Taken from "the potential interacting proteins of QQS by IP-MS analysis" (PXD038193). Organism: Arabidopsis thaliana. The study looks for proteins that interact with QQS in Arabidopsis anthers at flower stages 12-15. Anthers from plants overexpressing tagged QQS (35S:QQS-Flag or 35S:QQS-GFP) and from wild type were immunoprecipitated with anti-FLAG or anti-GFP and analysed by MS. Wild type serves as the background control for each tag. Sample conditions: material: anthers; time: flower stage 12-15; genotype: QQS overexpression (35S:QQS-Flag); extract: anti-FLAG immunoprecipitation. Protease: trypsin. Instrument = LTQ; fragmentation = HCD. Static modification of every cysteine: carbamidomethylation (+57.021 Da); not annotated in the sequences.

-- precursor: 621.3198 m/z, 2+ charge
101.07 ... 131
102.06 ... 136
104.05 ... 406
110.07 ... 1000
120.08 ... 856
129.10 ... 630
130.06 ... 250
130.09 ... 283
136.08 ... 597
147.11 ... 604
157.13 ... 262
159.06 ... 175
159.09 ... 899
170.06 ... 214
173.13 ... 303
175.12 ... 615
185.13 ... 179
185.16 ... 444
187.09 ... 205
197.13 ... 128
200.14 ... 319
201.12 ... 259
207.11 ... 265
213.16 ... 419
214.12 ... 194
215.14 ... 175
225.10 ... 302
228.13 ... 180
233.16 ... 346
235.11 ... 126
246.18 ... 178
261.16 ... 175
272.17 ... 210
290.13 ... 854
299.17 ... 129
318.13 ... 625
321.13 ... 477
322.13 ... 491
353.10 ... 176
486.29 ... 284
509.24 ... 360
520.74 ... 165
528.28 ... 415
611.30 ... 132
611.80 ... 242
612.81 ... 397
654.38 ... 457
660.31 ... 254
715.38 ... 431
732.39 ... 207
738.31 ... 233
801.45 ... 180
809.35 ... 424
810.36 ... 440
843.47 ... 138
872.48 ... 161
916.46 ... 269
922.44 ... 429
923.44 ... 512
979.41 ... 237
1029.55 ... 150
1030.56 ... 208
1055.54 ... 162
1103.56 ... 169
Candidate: WPDKPEGWVK
Confidence: 0.99
Mods: none | Precursor error: +0.8 ppm | Matched intensity: 22% | Cleavages seen: 5 of 9 | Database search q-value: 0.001
Fragment assignments: {"y1": 147.11, "y2": 246.18, "y6": 715.38, "y7": 843.47, "y9": 1055.54, "y9++": 528.28, "y1-H2O": 129.10, "y1-NH3": 130.09, "b4-H2O": 509.24, "p-NH3++": 612.81, "imm E": 102.06, "imm W": 159.09}